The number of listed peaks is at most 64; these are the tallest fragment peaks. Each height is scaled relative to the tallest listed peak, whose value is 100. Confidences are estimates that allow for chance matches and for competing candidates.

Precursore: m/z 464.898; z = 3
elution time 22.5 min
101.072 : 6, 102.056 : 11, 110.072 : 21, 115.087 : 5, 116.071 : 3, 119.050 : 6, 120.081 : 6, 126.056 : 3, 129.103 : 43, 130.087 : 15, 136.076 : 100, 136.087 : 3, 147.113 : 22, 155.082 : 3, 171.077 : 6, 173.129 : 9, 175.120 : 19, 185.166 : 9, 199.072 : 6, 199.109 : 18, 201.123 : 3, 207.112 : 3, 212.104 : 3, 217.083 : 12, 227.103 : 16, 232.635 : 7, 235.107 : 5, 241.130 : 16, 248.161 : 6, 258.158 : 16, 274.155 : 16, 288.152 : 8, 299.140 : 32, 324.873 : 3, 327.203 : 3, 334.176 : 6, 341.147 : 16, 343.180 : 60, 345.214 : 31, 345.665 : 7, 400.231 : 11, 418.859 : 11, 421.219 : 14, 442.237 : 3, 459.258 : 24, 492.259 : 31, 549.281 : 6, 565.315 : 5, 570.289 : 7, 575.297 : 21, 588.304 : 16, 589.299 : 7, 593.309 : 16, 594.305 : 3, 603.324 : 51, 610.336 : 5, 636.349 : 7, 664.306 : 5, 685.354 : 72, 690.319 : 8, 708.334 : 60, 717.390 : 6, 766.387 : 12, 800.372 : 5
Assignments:
ion	m/z
y1 +K	147.11
y2 +T	248.16
y3 +P	345.21
y4 +N	459.26
y5 +E	588.30
y6 +P	685.35
y6++	343.18
y7 +D	800.37
b2 +TR	258.16
b3 +Y	421.22
b4 +A	492.26
b5 +T	593.31
b6 +D	708.33
y1-H2O	129.10
y1-NH3	130.09
y2-NH3++	116.07
y3-H2O	327.20
y4-NH3	442.24
y5-H2O	570.29
y6-H2O++	334.18
b2-NH3	241.13
b5-H2O	575.30
b5-H2O++	288.15
b6-H2O	690.32
b6-H2O++	345.67
a5	565.32
internal TD-H2O	199.07
internal PT	199.11
internal YA-CO	207.11
internal NP	212.10
internal TD	217.08
internal PE	227.10
internal YA	235.11
internal PEN	341.15
imm. E	102.06
imm. Y	136.08
Hits: {"TRYATDPENPTK": "90%"}
Mods: none | Chemical formula: C59H93N17O22 | Theoretical neutral mass: 1391.6681 Da | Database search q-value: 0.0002 | Protein: Large ribosomal subunit protein uL22 (NEMVEDRAFT_v1g162224, A7RSF0) | Organism: Nematostella vectensis | Measured neutral mass: 1391.672 Da

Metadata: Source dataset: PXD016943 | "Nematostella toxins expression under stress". Source organism: Nematostella vectensis. Experimental condition: material: whole polyps (3 females pooled); strain: North Carolina population; treatment: control (20 °C, normal conditions). Proteolytic enzyme: trypsin. Measured on Q Exactive (HCD).